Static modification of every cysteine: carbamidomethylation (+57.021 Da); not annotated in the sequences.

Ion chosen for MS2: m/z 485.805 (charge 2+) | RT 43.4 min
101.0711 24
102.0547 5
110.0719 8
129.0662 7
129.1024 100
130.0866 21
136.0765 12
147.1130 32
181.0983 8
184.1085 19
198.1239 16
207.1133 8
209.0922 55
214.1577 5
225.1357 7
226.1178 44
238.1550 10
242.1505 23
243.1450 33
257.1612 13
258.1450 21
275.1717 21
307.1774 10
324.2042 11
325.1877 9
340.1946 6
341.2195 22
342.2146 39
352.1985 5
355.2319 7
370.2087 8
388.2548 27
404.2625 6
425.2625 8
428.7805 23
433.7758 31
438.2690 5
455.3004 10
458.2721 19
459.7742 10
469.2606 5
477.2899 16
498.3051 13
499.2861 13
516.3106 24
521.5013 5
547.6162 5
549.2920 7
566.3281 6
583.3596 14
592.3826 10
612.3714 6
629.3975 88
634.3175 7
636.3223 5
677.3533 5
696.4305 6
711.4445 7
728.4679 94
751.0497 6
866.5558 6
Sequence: NKVIQLQK
Estimated confidence: very strong, 99%
Modified residues: none
Bond coverage: 7 of 7
Protein: Cytochrome c oxidase subunit 7, mitochondrial (COX7, P10174)
Measured neutral mass: 969.595 Da
Residues whose order the peaks leave open: none
Identified fragments: immonium Q = 101.0711, y(1)-H2O = 129.1024, y(1)-NH3 = 130.0866, y(1) = 147.1130, b(2)-H2O = 225.1357, b(2)-NH3 = 226.1178, internal IQ = 242.1505, b(2) = 243.1450, y(2)-H2O = 257.1612, y(2)-NH3 = 258.1450, y(2) = 275.1717, b(3)-H2O = 324.2042, b(3)-NH3 = 325.1877, internal VIQ = 341.2195, b(3) = 342.2146, internal IQL = 355.2319, internal QLQ = 370.2087, y(3) = 388.2548, y(7)^2+ = 428.7805, b(4)-NH3 = 438.2690, b(4) = 455.3004, precursor-NH3^2+ = 477.2899, y(4)-H2O = 498.3051, y(4)-NH3 = 499.2861, y(4) = 516.3106, b(5)-NH3 = 566.3281, b(5) = 583.3596, y(5)-NH3 = 612.3714, y(5) = 629.3975, b(6) = 696.4305, y(6)-NH3 = 711.4445, y(6) = 728.4679

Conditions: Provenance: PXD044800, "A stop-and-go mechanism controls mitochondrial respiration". The origin of the sample is Saccharomyces cerevisiae. Sample details: material: mitochondria. The protein sample was treated with trypsin for digestion. Measured on Orbitrap Exploris 480.